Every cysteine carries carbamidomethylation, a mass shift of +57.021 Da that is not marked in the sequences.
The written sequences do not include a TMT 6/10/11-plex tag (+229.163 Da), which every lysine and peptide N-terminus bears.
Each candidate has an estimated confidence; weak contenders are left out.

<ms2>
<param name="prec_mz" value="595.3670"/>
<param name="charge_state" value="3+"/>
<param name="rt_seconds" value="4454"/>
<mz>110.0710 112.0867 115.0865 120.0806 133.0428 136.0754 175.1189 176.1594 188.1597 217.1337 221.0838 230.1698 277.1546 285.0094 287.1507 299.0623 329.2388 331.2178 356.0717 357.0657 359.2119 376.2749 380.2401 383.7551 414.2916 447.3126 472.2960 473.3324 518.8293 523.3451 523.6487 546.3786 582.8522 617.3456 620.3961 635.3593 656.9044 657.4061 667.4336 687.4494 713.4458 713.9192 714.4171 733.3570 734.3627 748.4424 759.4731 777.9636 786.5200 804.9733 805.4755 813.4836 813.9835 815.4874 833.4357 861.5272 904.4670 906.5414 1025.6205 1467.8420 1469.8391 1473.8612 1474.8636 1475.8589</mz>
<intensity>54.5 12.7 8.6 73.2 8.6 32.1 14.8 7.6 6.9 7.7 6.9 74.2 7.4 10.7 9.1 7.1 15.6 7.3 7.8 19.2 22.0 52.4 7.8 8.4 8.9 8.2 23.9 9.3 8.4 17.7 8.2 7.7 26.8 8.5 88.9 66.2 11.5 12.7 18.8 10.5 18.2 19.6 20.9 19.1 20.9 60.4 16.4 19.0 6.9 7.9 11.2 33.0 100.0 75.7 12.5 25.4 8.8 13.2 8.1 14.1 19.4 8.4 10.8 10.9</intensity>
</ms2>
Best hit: ELYLLFRPFK [0.99]
Molecular formula: C83[13C]8H140N16[15N]2O18; Monoisotopic mass: 1783.0802 Da; Explained intensity: 50%; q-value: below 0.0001; Observed mass: 1783.079 Da; Stretches of unproven order: F6-R7
Peaks accounted for: 112.0867 = Imm-R-NH3, 120.0806 = Imm-F, 136.0754 = Imm-Y, 230.1698 = intact tag, 277.1546 = internal-LY, 331.2178 = a1, 359.2119 = b1, 376.2749 = y1, 380.2401 = y4-NH3++, 472.2960 = b2, 518.8293 = y6++, 523.3451 = y2, 582.8522 = b7++, 617.3456 = b3-H2O, 620.3961 = y3, 635.3593 = b3, 656.9044 = y8++, 657.4061 = y8++ iso1, 713.4458 = y9++, 748.4424 = b4, 759.4731 = y4-NH3, 861.5272 = b5, 906.5414 = y5-NH3

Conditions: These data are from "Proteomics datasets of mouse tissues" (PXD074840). Source organism: Mus musculus. The sample: strain: C57BL/6N; sex: male and female mixed in TMT set. Protein cleavage by trypsin. Instrument used: Orbitrap Exploris 240. Fragmentation used: HCD.